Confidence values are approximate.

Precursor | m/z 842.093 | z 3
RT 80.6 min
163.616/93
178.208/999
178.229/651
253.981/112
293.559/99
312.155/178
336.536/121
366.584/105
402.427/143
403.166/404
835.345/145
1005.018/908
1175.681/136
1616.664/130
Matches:
1. LEC(+57.02)LPPEPSPDDPESVK(+114.04)IIFK 0.35
2. LEC(+57.02)LPPEPSPDDPESVKIIFK(+114.04) 0.20
Precursor neutral mass: 2523.257 Da
Marked peaks, assuming the first: y17^2 = 1005.02, b3 = 403.17

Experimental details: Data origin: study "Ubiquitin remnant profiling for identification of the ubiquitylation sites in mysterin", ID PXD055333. Organism of origin: Homo sapiens. Conditions of this sample: strain: HEK293T; material: cells; genotype: mysterin wild type overexpression; extract: K-ε-GG ubiquitin remnant peptide enrichment. Digest: trypsin. Spectra were recorded on Orbitrap Fusion Lumos using HCD fragmentation.